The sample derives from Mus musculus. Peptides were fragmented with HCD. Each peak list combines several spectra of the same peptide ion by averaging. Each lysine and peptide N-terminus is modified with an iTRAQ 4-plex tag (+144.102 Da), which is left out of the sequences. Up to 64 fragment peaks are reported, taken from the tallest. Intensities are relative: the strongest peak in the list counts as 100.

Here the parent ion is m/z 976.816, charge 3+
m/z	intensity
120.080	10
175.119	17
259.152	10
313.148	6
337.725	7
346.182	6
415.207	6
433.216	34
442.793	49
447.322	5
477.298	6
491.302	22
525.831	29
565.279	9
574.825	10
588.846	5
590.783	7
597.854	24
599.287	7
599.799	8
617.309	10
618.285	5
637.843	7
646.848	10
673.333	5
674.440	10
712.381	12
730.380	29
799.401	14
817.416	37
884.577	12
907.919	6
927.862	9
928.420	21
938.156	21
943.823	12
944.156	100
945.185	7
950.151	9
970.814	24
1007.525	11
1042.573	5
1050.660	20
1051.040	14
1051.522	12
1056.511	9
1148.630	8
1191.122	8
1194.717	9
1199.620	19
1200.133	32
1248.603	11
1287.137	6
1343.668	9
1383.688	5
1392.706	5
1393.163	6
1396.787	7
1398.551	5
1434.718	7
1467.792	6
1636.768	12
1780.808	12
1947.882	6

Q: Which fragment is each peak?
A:
mz,ion
175.119,y1 +R
447.322,y2 +K
674.440,y5 +GGI
337.725,y5 2+
884.577,y7 +PL
442.793,y7 2+
1148.630,y9 +PS(ph)
574.825,y9 2+
646.848,y11 2+ +GS
1056.511,y19 2+
1248.603,y23 2+
259.152,b1 +N
346.182,b2 +S
433.216,b3 +S
617.309,b5 +PS
730.380,b6 +I
817.416,b7 +S
1434.718,b13
1636.768,b15 +SD
1780.808,b17 +GS
477.298,y8-H3PO4 2+
1050.660,y9-H3PO4
525.831,y9-H3PO4 2+
1194.717,y11-H3PO4
597.854,y11-H3PO4 2+
637.843,y11-H2O 2+
1396.787,y13-H3PO4
1467.792,y14-H3PO4
1007.525,y19-H3PO4 2+
1051.040,y20-H3PO4 2+
1199.620,y23-H3PO4 2+
415.207,b3-H2O
599.287,b5-H2O
712.381,b6-H2O
799.401,b7-H2O
944.156,precursor-H3PO4 3+
970.814,precursor-H2O 3+
313.148,PNT internal
618.285,PNTSFA internal
120.080,Imm-F
1200.133,y23-H3PO4 2+ 13C

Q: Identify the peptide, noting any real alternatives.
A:
#1 NSSPSISPNTSFASDGSPS(ph)PLGGIKR, 0.99

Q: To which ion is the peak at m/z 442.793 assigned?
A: The ion y7 2+ gives the peak at m/z 442.793; it corresponds to the last 7 residues (PLGGIKR), charge 2+.

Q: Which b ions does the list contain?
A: b1, b2, b3, b5, b6, b7, b13, b15 and b17.

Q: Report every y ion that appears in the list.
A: y1, y2, y5, y7, y9, y11, y19 and y23.

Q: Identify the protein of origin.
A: 5'-3' exoribonuclease 2 (Xrn2, Q9DBR1), residues 469 to 494.